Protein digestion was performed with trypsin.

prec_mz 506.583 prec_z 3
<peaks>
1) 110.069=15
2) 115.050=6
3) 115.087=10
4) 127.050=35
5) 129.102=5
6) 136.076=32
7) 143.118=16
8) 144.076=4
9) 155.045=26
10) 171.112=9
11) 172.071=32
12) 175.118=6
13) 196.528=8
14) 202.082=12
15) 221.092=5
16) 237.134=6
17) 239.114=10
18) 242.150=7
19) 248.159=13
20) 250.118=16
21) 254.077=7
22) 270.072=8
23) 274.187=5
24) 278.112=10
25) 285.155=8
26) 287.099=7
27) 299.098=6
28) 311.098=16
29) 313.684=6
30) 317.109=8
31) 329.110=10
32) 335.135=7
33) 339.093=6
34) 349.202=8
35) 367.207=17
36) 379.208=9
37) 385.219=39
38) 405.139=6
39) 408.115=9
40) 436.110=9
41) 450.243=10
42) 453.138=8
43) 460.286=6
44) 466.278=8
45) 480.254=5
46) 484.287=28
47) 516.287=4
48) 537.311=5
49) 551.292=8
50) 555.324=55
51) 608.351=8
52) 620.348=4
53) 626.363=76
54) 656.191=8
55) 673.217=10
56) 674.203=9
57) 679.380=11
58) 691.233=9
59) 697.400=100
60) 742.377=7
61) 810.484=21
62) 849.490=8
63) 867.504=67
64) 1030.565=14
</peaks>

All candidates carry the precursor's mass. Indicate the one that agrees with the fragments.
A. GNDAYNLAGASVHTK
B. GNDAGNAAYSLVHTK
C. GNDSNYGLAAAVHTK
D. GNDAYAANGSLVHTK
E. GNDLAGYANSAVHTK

C, i.e. GNDSNYGLAAAVHTK. How many b and y ions match? 5 for A, 5 for B, 13 for C, 5 for D and 6 for E.

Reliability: 0.99
Fragment matches:
mz,ion
248.159,y2
385.219,y3
484.287,y4
555.324,y5
626.363,y6
313.684,y6(2+)
697.400,y7
349.202,y7(2+)
810.484,y8
867.504,y9
1030.565,y10
172.071,b2
287.099,b3
129.102,y1-H2O
367.207,y3-H2O
466.278,y4-H2O
537.311,y5-H2O
608.351,y6-H2O
679.380,y7-H2O
849.490,y9-H2O
155.045,b2-NH3
270.072,b3-NH3
691.233,b7-NH3
144.076,a2
143.118,int. GL-CO
171.112,int. GL
202.082,int. SN
221.092,int. YG
237.134,int. VH
239.114,int. HT
242.150,int. GLA
250.118,int. NY-CO
278.112,int. NY
299.098,int. NDS-H2O
317.109,int. NDS
335.135,int. NYG
379.208,int. AAVH
110.069,immonium H
136.076,immonium Y